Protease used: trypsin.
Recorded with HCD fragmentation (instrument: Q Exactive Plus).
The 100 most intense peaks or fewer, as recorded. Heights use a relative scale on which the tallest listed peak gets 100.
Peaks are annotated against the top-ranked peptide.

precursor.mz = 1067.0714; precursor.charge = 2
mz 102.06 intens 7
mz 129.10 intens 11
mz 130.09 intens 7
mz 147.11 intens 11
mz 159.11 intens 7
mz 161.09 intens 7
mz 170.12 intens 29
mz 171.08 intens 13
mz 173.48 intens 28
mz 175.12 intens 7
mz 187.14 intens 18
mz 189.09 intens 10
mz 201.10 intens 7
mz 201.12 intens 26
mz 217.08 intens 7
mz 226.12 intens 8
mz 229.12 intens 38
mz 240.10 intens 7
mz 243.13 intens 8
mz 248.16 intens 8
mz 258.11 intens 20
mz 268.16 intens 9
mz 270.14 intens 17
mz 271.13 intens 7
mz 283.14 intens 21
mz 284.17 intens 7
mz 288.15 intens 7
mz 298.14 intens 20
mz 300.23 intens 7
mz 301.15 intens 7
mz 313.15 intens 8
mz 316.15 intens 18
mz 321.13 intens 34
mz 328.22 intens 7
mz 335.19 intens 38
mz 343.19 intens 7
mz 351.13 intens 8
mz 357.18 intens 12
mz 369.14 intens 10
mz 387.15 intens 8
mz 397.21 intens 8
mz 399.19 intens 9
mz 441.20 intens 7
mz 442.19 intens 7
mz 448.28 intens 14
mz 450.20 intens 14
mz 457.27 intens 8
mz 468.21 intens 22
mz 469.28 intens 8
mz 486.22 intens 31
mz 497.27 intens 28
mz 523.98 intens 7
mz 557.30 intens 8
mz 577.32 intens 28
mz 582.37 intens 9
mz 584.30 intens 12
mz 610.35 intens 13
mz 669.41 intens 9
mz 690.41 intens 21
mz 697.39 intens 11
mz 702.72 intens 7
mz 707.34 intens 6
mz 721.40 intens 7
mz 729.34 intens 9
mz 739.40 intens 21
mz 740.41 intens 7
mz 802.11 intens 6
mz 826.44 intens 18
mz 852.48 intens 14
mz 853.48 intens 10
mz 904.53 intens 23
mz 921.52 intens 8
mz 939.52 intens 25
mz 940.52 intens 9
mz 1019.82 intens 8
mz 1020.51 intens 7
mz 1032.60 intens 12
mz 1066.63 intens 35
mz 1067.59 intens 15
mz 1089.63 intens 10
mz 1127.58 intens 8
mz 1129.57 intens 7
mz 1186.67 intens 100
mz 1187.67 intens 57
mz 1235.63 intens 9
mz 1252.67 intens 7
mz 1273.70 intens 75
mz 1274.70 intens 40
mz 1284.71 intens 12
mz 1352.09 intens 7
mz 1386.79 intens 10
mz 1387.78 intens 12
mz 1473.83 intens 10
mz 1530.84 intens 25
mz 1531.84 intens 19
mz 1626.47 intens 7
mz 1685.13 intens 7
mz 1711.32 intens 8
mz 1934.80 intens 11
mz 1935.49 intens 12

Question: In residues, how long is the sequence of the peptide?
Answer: A total of 21 residues.

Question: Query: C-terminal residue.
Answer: K, lysine.

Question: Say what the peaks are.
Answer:
- immonium E, 102.06
- y1-H2O, 129.10
- y1-NH3, 130.09
- y1, 147.11
- int. ST-CO, 161.09
- int. ST-H2O, 171.08
- int. ST, 189.09
- a2, 201.12
- int. ES, 217.08
- b2, 229.12
- int. LE, 243.13
- y2, 248.16
- int. PGGA, 283.14
- a3, 288.15
- b3-H2O, 298.14
- int. K[+86.0368]L-CO, 300.23
- b3, 316.15
- int. K[+86.0368]L, 328.22
- y3, 335.19
- b4-H2O, 399.19
- y4, 448.28
- int. K[+86.0368]LE, 457.27
- b5-H2O, 486.22
- int. PGGAK[+86.0368], 497.27
- y5, 577.32
- int. PGGAK[+86.0368]L, 610.35
- y6, 690.41
- b8-H2O, 729.34
- y7, 904.53
- y9, 1032.60
- y10, 1089.63
- y11, 1186.67
- y11 iso1, 1187.67
- y12, 1273.70
- y12 iso1, 1274.70
- y13, 1386.79
- y13 iso1, 1387.78
- y14, 1473.83
- y15, 1530.84
- y15 iso1, 1531.84

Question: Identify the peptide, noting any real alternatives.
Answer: VESTSVGSISPGGAK[+86.0368]LEISTK 90%

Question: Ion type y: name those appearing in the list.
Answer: y1, y2, y3, y4, y5, y6, y7, y9, y10, y11, y12, y13, y14 and y15.

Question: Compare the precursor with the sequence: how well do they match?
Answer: The deviation from the calculated m/z of 1067.0679 is +3.3 ppm.